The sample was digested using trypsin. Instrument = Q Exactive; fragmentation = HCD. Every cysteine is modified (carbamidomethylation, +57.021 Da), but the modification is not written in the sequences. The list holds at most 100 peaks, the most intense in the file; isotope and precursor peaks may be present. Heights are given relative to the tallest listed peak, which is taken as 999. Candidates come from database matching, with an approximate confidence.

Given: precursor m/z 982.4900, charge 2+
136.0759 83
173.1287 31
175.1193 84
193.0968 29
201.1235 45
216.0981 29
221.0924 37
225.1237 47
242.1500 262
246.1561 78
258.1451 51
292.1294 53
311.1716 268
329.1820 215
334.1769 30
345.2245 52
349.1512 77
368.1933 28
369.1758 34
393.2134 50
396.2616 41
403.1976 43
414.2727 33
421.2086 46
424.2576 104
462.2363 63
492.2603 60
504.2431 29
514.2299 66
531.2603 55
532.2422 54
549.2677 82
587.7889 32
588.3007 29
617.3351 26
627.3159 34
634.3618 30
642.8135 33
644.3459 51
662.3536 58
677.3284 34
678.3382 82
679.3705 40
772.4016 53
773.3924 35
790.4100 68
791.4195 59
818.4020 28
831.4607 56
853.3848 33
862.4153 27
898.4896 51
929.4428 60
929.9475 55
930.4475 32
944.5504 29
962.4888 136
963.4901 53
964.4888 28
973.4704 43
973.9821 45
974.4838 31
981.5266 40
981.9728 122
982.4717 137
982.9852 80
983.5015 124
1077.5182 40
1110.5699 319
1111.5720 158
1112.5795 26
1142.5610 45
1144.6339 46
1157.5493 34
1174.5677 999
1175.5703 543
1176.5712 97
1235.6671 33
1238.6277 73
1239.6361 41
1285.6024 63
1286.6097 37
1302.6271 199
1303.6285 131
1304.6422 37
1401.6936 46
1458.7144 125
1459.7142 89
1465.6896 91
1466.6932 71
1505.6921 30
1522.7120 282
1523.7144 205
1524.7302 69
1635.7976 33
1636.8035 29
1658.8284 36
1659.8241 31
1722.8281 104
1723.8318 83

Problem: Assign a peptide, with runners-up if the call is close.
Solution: LQSIGYQPDGNLWM[+15.9949]VAR
Estimated confidence: almost certain, 99%
Close rivals: n/a

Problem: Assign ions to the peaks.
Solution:
mz,ion
175.1193,y1
246.1561,y2
345.2245,y3
492.2603,y4
678.3382,y5
962.4888,y8
1077.5182,y9
1174.5677,y10
587.7889,y10++
1302.6271,y11
1465.6896,y12
1522.7120,y13
1635.7976,y14
818.4020,y14++
1722.8281,y15
242.1500,b2
329.1820,b3
662.3536,b6
790.4100,b7
898.4896,y8-CH4SO
1110.5699,y10-CH4SO
1157.5493,y10-NH3
1238.6277,y11-CH4SO
1285.6024,y11-NH3
642.8135,y11-H2O++
1401.6936,y12-CH4SO
1458.7144,y13-CH4SO
1505.6921,y13-NH3
1658.8284,y15-CH4SO
225.1237,b2-NH3
311.1716,b3-H2O
424.2576,b4-H2O
644.3459,b6-H2O
772.4016,b7-H2O
173.1287,int SI-CO
193.0968,int GY-CO
201.1235,int SI
216.0981,int QS
221.0924,int GY
258.1451,int SIG
292.1294,int YQ
334.1769,int IGY
349.1512,int GYQ
421.2086,int SIGY
462.2363,int IGYQ
136.0759,imm(Y)
791.4195,b7 13C
963.4901,y8 13C
964.4888,y8 13C2
1111.5720,y10-CH4SO 13C
1112.5795,y10-CH4SO 13C2
1175.5703,y10 13C
1176.5712,y10 13C2
1239.6361,y11-CH4SO 13C
1286.6097,y11-NH3 13C
1303.6285,y11 13C
1304.6422,y11 13C2
1459.7142,y13-CH4SO 13C
1466.6932,y12 13C
1523.7144,y13 13C
1524.7302,y13 13C2
1636.8035,y14 13C
1659.8241,y15-CH4SO 13C
1723.8318,y15 13C

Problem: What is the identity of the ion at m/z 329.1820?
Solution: mz=329.1820; ion=b3; description=the first 3 residues (LQS), charge 1+

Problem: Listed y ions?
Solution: y1, y2, y3, y4, y5, y8, y9, y10, y11, y12, y13, y14 and y15.